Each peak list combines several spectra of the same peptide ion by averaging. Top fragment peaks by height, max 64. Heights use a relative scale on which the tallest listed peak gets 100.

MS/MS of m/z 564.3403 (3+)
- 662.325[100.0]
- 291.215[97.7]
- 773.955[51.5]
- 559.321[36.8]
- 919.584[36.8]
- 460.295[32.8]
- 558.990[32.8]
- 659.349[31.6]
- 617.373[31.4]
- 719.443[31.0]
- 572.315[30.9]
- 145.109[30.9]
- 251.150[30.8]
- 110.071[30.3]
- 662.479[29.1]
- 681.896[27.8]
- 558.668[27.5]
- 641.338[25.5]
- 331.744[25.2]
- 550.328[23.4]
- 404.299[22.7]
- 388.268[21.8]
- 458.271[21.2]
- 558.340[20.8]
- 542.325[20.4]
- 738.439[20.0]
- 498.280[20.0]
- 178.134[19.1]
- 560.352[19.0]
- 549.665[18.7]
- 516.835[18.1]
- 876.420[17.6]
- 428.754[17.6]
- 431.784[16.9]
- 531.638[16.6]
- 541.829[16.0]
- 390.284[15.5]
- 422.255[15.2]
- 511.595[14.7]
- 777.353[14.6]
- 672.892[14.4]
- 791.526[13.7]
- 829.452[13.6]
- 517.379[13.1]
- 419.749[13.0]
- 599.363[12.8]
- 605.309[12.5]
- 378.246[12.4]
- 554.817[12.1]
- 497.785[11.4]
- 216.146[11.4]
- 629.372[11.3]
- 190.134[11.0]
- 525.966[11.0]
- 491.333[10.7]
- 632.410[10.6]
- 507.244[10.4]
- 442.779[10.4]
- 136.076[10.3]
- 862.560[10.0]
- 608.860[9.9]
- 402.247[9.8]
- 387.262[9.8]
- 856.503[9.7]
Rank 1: (+144.10)-AIENSLGAEVK(+144.10)K(+144.10)
Confidence in the match: 99%
Lower-ranked matches: none close
PTMs: an iTRAQ 4-plex tag on the N-terminus, an iTRAQ 4-plex tag on K11 and an iTRAQ 4-plex tag on K12 | Molecular formula: C66[13C]9H131N18[15N]3O22 | Calculated monoisotopic mass: 1689.9991 Da | Bond coverage: 10 of 11 | Residues the ladder does not order: V10-K11
Fragment annotation: y1 (291.215); y3 (662.479); y3++ (331.744); y4 (791.526); y5 (862.560); y5++ (431.784); y6 (919.584); y6++ (460.295); y7++ (516.835); y8++ (560.352); y9++ (617.373); y10++ (681.896); y11++ (738.439); b1 (216.146); b3 (458.271); b4 (572.315); b5 (659.349); b7 (829.452); y4-H2O++ (387.262); y9-NH3++ (608.860); y10-H2O++ (672.892); b5-H2O (641.338); p-H2O+++ (558.340); p-NH3+++ (558.668); tag ion (145.109)

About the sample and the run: This one is from Plasmodium falciparum. Precursor fragmentation: HCD.